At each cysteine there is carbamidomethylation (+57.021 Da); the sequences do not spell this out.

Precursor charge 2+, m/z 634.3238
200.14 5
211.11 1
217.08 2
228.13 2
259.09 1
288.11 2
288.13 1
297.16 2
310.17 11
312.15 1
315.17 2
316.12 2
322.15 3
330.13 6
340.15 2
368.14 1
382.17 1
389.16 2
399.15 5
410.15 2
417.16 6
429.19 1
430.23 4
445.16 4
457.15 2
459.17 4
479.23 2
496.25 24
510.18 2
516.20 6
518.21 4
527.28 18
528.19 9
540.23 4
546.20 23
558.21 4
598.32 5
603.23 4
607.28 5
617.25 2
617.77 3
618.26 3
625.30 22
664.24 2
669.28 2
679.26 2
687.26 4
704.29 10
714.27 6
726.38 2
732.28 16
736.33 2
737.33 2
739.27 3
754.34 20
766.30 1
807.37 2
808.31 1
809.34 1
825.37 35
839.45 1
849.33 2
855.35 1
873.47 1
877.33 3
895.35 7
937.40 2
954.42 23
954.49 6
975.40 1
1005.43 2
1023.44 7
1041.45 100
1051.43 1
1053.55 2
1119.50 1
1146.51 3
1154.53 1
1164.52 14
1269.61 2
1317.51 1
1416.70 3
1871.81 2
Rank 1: DVVDIQAPPADK (prob. 90%)
Theoretical neutral mass: 1266.6456 Da
Mass error: -9.9 ppm
Backbone bonds with an ion: 7 of 11
Protein match: Fibrous sheath CABYR-binding protein (Fscb, A1EGX6)
Organism: Mus musculus
Neutral mass: 1266.633 Da
Residues the ladder does not order: D1-V2, P9-K12
Assignments: 527.28 (y5) | 954.49 (y9) | 598.32 (y6) | 430.23 (y4) | 315.17 (y3-H2O) | 726.38 (y7) | 1053.55 (y10) | 429.19 (b4) | 839.45 (y8)

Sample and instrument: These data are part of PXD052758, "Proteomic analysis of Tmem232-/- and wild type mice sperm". The sample material stems from Mus musculus. The sample: material: sperm from caudal epididymis; time: 8 weeks old; multiplexed genotypes: Tmem232 knockout and wild type. Digested with trypsin. Mass spectrometer: timsTOF Pro. Where isotope peaks gave a fragment's charge, it was converted to its singly charged m/z.